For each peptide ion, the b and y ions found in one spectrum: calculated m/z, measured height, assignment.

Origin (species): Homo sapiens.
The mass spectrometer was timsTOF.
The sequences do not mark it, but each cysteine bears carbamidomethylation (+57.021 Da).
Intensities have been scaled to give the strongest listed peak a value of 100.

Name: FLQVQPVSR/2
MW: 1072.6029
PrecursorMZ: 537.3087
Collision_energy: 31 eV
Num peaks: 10
261.1598 70 b2
361.2194 23 y3
389.2183 21 b3
458.2722 59 y4
488.2867 19 b4
586.3307 95 y5
616.3453 21 b5
685.3992 100 y6
813.4577 49 y7
926.5418 17 y8

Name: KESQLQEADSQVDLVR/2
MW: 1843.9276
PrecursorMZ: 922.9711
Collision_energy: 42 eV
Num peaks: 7
473.2354 100 b4
586.3195 54 b5
714.3781 92 b6
914.4578 77 b8
1131.5641 74 y10
1259.6227 50 y11
1372.7067 46 y12

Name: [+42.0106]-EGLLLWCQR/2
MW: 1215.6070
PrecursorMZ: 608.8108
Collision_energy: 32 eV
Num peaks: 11
229.0819 38 b2
303.1775 33 y2
342.1660 61 b3
455.2500 31 b4
463.2082 42 y3
568.3341 31 b5
649.2875 99 y4
762.3716 100 y5
875.4556 41 y6
988.5397 24 y7
1045.5612 16 y8

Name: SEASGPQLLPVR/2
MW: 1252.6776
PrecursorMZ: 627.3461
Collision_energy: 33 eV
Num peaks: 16
288.1190 25 b3
371.2401 100 y3
375.1510 38 b4
432.1725 13 b5
484.3242 32 y4
597.4083 59 y5
657.2839 35 b7
725.4669 47 y6
770.3679 17 b8
822.5196 17 y7
879.5411 28 y8
883.4520 25 b9
966.5731 63 y9
980.5048 10 b10
1037.6102 22 y10
1079.5731 16 b11

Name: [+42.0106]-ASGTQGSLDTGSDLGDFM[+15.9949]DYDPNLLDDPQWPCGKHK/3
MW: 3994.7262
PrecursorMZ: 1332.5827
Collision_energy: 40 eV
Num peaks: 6
797.3958 90 y13^2
1173.0199 72 y19^2
1332.5784 61 y22^2
1332.5914 78 b14
1367.6161 100 y11
1480.7002 47 y12

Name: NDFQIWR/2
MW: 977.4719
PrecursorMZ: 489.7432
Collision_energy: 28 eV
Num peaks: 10
230.0771 26 b2
361.1983 71 y2
377.1456 31 b3
474.2823 85 y3
505.2041 22 b4
602.3409 100 y4
618.2882 23 b5
749.4093 45 y5
804.3675 35 b6
864.4363 26 y6

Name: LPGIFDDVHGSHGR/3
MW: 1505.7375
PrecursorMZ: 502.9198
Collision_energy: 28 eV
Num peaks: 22
325.6595 40 y6^2
369.1993 38 y3
375.1937 50 y7^2
381.2496 11 b4
432.7072 26 y8^2
456.2314 22 y4
490.2206 38 y9^2
497.7533 60 b9^2
513.2528 100 y5
563.7549 54 y10^2
569.7800 21 b11^2
620.2969 72 y11^2
648.8076 93 y12^2
650.3117 12 y6
697.3340 24 y13^2
749.3801 19 y7
758.3719 49 b7
857.4404 32 b8
864.4071 9 y8
979.4340 12 y9
1126.5024 61 y10
1239.5865 10 y11

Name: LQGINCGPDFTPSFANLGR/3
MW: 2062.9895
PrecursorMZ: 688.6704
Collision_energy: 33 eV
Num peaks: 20
299.1714 40 b3
431.2325 54 y8^2
481.7563 37 y9^2
526.2984 44 b5
530.3045 30 y5
661.3304 39 y12^2
677.3729 56 y6
686.3290 18 b6
743.3505 71 b7
764.4050 18 y7
769.8564 80 y14^2
826.8779 50 y15^2
861.4577 100 y8
911.9307 35 y17^2
955.4302 27 b9
975.9600 34 y18^2
1102.4987 33 b10
1109.5739 41 y10
1203.5463 25 b11
1321.6536 23 y12